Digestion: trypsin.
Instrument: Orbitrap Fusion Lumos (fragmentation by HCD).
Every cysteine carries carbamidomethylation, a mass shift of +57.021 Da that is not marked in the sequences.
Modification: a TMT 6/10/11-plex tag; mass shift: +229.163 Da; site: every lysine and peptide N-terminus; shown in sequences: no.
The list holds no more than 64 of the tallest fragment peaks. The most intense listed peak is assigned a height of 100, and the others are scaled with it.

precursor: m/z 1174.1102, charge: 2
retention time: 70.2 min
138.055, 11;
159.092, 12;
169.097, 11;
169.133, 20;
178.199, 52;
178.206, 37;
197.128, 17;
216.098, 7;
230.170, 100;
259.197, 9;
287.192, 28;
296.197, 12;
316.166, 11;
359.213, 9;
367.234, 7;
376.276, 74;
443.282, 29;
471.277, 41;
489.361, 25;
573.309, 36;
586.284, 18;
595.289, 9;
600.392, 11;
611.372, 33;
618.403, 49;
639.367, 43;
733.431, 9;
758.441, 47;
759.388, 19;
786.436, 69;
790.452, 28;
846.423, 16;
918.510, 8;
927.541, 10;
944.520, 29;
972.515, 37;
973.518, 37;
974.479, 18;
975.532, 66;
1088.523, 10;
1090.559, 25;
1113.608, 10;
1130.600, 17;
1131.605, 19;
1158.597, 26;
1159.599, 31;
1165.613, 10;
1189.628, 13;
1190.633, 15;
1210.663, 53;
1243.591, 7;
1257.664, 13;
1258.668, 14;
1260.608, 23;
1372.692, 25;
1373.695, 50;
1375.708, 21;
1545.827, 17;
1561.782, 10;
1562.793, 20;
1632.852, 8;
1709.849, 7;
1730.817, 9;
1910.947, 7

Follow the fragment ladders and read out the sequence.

The precursor appears at m/z 1174.1102 with charge 2+; its neutral mass is 2346.206 Da.

y series read C-terminus first; origin at water plus a proton (19.018):
y1 376.276: +357.258 = K(+229.16)
y2 489.361: +113.085 = L/I
y3 618.403: +129.042 = E
y4 733.431: +115.028 = D
y5 790.452: +57.021 = G
y6 918.510: +128.058 = Q
y7 975.532: +57.022 = G
y8 1090.559: +115.027 = a mass that would fit D
y9 1189.628: +99.069 = V
y10 1375.708: +186.080 = W
y11 1561.782: +186.074 = W
From: last y ion; to: whole peptide (MH+); difference: 785.43 = residues not identified by this step

Stepping through the b ions from the N-terminus, beginning from a proton (1.007):
b1 287.192: +286.185 = G with the terminal +229.16
b3 471.277: +184.085 = a gap, perhaps P + S
b5 639.367: +168.090 = a gap, perhaps A + P
b6 786.436: +147.069 = F
b7 972.515: +186.079 = W
b8 1158.597: +186.082 = W
b9 1257.664: +99.067 = V
b10 1372.692: +115.028 = a mass that would fit D

Putting the steps together: G<184.085><168.090>FWWV<115.028>GQGDELK. This is not a full sequence. L = Leu or Ile.

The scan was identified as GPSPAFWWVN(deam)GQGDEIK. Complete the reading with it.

PS accounts for the 184.085 gap (calc. 184.085).
PA accounts for the 168.090 gap (calc. 168.090).
N(deam) accounts for the 115.028 gap (calc. 115.027).
Calculated mass 2346.205 Da; observed 2346.206 Da.

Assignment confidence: secure, 99%
Identified fragments: 159.092 imm(W), 169.097 int. PA, 230.170 tag ion, 259.197 a1, 287.192 b1, 316.166 int. PAF, 376.276 y1, 443.282 a3, 471.277 b3, 489.361 y2, 600.392 y3-H2O, 611.372 a5, 618.403 y3, 639.367 b5, 733.431 y4, 758.441 a6, 786.436 b6, 790.452 y5, 846.423 y12-NH3++, 918.510 y6, 944.520 a7, 972.515 b7, 973.518 b7 M+1, 975.532 y7, 1090.559 y8, 1130.600 a8, 1131.605 a8 M+1, 1158.597 b8, 1159.599 b8 M+1, 1189.628 y9, 1190.633 y9 M+1, 1257.664 b9, 1258.668 b9 M+1, 1372.692 b10, 1375.708 y10, 1561.782 y11